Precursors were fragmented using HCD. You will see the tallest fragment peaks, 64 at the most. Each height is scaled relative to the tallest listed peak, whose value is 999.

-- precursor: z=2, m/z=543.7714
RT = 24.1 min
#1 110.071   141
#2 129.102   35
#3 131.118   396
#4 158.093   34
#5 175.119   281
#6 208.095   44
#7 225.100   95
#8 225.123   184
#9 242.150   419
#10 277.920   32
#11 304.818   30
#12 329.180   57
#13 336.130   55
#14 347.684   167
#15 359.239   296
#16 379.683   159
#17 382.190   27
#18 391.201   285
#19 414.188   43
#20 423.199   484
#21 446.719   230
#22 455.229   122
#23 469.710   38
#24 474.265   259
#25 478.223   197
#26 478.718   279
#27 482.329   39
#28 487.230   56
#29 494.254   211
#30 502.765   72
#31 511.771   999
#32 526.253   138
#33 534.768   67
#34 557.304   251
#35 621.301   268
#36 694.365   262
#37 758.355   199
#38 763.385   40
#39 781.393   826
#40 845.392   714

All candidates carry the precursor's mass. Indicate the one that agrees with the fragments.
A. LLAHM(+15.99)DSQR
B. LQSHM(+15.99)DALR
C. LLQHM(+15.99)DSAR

Choice B, LQSHM(+15.99)DALR. Matching the b and y ions to the spectrum gives 2 for A, 11 for B and 2 for C.

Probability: 0.99
Annotation: 175.119 y1 | 359.239 y3 | 474.265 y4 | 621.301 y5 | 758.355 y6 | 379.683 y6 2+ | 845.392 y7 | 423.199 y7 2+ | 487.230 y8 2+ | 242.150 b2 | 329.180 b3 | 158.093 y1-NH3 | 557.304 y5-CH4SO | 694.365 y6-CH4SO | 347.684 y6-CH4SO 2+ | 781.393 y7-CH4SO | 391.201 y7-CH4SO 2+ | 455.229 y8-CH4SO 2+ | 478.223 y8-H2O 2+ | 478.718 y8-NH3 2+ | 225.123 b2-NH3 | 511.771 precursor-CH4SO 2+ | 534.768 precursor-H2O 2+ | 225.100 internal-SH | 110.071 imm H